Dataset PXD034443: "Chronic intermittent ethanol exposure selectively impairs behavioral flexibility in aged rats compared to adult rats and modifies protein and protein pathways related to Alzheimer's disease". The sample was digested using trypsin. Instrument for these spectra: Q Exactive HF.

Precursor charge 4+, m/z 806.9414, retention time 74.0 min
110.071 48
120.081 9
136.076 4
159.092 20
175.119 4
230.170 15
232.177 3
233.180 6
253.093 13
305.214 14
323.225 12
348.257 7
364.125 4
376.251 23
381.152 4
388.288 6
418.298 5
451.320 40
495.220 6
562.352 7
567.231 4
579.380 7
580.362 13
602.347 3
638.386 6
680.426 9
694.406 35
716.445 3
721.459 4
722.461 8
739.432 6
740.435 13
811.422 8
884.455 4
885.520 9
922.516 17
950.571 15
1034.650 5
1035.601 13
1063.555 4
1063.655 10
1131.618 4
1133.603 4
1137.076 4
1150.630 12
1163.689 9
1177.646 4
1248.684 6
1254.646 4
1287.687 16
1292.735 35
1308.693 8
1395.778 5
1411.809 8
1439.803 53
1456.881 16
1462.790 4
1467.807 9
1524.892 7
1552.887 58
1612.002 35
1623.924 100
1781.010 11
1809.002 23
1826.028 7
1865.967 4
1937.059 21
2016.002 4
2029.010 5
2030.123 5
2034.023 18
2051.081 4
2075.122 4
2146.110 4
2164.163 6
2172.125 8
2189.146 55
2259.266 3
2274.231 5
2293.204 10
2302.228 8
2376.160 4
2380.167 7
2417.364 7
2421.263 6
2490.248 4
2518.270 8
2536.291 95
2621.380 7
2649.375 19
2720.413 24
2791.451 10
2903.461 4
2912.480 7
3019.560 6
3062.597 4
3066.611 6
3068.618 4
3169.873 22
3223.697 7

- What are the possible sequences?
  (tmtpro)-APEK(tmtpro)EEFLAWQHDLEVNEK(tmtpro) 99%

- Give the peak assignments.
  b_9 1623.924, b_8 1552.887, b_7 1439.803, H immonium 110.071, y_1 451.320, y_3 694.406, b_6 1292.735, b_1 376.251, W immonium 159.092, y_5 922.516, y_8 1287.687, intact tag 305.214, int HD 253.093, y_2 580.362, y_6 1035.601, y_7 1150.630, b_5 1163.689, F immonium 120.081, a_7 1411.809, b_13-H2O 2172.125, y_2-H2O 562.352, a_8 1524.892, a_1 348.257, int HDLE 495.220, b_4 1034.650, y_7-NH3 1133.603, int WQHD 567.231, b_12 2075.122, int QHD 381.152, b_3 602.347

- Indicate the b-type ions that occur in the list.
  b1, b3, b4, b5, b6, b7, b8, b9 and b12.

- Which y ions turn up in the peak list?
  y1, y2, y3, y5, y6, y7 and y8.